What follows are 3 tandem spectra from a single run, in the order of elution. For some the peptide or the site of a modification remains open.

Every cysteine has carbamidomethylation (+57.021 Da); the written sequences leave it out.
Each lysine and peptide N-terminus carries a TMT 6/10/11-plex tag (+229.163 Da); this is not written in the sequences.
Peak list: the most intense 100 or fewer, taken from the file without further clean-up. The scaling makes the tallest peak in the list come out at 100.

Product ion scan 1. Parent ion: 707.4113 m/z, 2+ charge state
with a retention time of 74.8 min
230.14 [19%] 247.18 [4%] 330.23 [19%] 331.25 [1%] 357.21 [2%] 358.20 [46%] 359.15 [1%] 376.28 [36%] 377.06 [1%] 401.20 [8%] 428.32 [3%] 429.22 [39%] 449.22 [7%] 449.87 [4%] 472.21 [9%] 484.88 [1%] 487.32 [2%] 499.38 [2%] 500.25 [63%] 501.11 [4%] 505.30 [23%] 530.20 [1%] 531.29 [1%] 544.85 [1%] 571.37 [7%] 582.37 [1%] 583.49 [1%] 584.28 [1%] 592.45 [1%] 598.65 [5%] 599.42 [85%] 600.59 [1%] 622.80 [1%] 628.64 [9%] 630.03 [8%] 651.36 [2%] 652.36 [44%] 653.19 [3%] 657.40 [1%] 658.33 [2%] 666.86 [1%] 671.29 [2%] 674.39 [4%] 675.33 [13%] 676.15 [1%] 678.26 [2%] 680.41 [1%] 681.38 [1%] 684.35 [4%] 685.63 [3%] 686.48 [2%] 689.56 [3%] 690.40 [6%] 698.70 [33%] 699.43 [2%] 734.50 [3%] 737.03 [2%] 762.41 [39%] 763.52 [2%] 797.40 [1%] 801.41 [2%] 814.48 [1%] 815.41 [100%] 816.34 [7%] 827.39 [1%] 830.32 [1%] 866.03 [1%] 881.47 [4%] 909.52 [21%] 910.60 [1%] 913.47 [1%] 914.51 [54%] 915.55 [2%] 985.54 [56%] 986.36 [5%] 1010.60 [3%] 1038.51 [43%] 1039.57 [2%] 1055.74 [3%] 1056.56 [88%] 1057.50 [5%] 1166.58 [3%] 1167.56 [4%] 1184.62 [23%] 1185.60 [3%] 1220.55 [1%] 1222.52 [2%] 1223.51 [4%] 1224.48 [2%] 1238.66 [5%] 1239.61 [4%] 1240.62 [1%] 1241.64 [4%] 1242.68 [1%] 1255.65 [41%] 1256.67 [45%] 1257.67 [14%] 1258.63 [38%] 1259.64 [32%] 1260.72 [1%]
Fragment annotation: y1 +K 376.28, y2 +E 505.30, y3 +F 652.36, y4 +Y 815.41, y5 +V 914.51, y6 +A 985.54, y7 +A 1056.56, b1 +Q 358.20, b2 +A 429.22, b3 +A 500.25, b4 +V 599.42, b5 +Y 762.41, b6 +F 909.52, b7 +E 1038.51, y2-H2O 487.32, a1 330.23, a2 401.20, a3 472.21, a4 571.37, a5 734.50, a6 881.47, a7 1010.60, parent-H2O^2+ 698.70, b1 13C 359.15, b3 13C 501.11, b4 13C 600.59, y3 13C 653.19, b5 13C 763.52, y4 13C 816.34, b6 13C 910.60, y5 13C 915.55, y6 13C 986.36, y7 13C 1057.50
Top candidate: QAAVYFEK (0.99)

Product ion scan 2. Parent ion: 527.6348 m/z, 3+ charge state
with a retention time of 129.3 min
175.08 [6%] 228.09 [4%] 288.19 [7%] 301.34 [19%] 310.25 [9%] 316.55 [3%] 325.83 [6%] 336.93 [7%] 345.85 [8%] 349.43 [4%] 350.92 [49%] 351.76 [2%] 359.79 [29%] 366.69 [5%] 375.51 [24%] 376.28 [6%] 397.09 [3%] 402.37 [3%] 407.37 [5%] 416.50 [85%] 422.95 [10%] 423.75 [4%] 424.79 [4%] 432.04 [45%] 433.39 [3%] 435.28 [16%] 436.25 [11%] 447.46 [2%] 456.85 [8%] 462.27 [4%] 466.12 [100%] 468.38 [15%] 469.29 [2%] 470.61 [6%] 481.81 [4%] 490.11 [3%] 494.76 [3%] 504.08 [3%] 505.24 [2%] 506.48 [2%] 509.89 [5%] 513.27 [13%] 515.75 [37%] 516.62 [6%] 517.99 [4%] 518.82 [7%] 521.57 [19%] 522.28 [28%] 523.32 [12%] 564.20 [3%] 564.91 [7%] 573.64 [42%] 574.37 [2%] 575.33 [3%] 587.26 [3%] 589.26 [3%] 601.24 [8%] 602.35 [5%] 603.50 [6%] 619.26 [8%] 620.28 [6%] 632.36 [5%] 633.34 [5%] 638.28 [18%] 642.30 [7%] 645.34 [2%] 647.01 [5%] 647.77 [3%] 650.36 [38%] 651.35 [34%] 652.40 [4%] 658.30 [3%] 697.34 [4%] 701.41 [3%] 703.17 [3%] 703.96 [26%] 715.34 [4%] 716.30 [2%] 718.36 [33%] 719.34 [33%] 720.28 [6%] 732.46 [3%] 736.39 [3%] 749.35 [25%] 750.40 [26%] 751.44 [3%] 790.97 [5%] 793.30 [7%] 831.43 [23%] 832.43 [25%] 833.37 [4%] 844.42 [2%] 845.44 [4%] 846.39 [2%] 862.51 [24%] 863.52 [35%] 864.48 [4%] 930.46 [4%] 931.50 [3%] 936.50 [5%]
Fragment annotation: y1 +R 175.08, y2 +L 288.19, y3 +F 435.28, y4 +S 522.28, y5 +Q 650.36, y6 +V 749.35, y6^2+ 375.51, y7 +I 862.51, y7^2+ 432.04, b3 +CQT 619.26, b3^2+ 310.25, b4 +V 718.36, b4^2+ 359.79, b5 +I 831.43, b5^2+ 416.50, b6 +V 930.46, b6^2+ 466.12, b8^2+ +QS 573.64, y7-H2O^2+ 422.95, b3-H2O 601.24, parent-H2O^3+ 521.57, y4 13C 523.32
Top candidate: CQTVIVQSFLR at M+1 (0.99)

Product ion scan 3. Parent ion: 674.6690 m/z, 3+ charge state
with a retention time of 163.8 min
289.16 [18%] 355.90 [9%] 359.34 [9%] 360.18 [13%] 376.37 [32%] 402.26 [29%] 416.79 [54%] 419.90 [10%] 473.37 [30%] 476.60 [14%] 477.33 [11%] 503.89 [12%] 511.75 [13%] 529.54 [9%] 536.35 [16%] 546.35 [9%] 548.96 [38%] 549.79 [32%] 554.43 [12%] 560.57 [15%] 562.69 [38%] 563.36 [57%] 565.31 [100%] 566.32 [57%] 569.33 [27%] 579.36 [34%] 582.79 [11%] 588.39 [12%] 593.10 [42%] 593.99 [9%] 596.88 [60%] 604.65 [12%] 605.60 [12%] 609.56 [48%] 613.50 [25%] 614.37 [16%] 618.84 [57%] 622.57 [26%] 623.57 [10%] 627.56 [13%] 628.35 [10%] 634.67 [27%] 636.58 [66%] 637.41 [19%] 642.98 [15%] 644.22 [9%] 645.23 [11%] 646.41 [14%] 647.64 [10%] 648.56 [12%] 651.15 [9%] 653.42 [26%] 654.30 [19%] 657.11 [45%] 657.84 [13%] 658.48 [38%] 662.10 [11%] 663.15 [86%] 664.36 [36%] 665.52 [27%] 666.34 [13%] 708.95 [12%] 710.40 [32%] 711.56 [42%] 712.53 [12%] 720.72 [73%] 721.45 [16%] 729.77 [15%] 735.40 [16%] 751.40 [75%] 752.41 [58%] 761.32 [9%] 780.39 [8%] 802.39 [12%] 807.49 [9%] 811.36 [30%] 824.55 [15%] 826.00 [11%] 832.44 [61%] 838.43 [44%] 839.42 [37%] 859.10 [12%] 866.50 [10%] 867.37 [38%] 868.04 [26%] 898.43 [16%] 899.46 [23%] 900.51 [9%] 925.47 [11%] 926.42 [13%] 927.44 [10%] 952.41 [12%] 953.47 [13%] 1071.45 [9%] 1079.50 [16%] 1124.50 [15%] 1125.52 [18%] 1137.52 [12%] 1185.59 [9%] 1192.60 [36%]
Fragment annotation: y2 +NR 289.16, y3 +I 402.26, y4 +Y 565.31, y5 +V 664.36, y6 +S 751.40, y6^2+ 376.37, y7 +F 898.43, y10^2+ +NN[+0.9840]G 593.10, y11^2+ +Q 657.11, y14^2+ +FGF 832.44, b4 710.40, b5 +Q 838.43, b6 +N 952.41, b8 +N[+0.9840]G 1124.50, b8^2+ 562.69, b9^2+ +F 636.58, b12^2+ +SVY 811.36, b13^2+ +I 867.37, y5-H2O 646.41
Top candidate: EFGFQNN[+0.9840]GFSVYINR (0.65) / EFGFQN[+0.9840]NGFSVYINR (0.25) / EFGFQ[+0.9840]NNGFSVYINR (0.05)

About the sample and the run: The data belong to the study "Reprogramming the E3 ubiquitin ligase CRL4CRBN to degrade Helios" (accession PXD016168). Sample organism: Homo sapiens. Conditions of this sample: run type: fraction series; strain: Jurkat; material: cells; health: T-cell acute lymphoblastic leukemia cell line; time: 4 hours; tmt channels: vehicle (DMSO) x3, ALV1 1 µM, ALV2 1 µM; fraction: 5. The proteins were cleaved with trypsin. How were the spectra acquired? On Orbitrap Fusion Lumos, using CID. MS2 resolution: low (0.5 m/z tolerance).